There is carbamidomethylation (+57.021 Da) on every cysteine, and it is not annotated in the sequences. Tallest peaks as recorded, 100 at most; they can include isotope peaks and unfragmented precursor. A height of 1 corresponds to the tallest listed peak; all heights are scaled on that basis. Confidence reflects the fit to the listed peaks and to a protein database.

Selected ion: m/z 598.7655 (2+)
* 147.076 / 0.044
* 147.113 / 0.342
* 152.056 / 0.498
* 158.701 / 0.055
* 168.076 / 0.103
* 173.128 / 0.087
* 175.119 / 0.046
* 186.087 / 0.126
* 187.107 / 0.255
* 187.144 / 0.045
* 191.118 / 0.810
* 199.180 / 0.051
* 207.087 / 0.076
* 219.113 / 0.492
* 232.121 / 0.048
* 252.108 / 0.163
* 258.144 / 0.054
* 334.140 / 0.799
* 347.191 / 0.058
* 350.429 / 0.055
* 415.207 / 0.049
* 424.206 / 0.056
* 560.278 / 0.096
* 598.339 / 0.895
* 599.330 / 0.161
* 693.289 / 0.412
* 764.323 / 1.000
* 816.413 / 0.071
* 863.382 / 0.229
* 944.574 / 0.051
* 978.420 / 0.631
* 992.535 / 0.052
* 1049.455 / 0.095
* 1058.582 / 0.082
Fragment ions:
147.113 y1
347.191 y3
693.289 y6
764.323 y7
863.382 y8
978.420 y9
1049.455 y10
219.113 b2
334.140 b3
191.118 a2
Proposed peptides:
* FADVAGCEEAK, 99%
PTMs: only the fixed ones; Bonds covered: 7 of 10; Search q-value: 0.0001; Organism: Caenorhabditis elegans; Measured neutral mass: 1195.516 Da; Residues whose order the peaks leave open: G6-E8, E9-A10

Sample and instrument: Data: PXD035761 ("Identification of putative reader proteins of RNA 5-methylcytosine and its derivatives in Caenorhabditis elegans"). The origin of the sample is Caenorhabditis elegans. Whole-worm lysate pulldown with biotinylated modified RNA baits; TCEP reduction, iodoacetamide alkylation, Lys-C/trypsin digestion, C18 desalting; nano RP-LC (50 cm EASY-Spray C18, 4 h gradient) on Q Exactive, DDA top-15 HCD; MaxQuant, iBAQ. Recorded for this sample: material: whole worm lysate, RNA bait pulldown; time: gravid adult; medium: NGM plates with E. coli HB101. The protease here was trypsin. Tandem mass spectra were obtained on Q Exactive. Note that fragments of known charge are reported as if singly charged.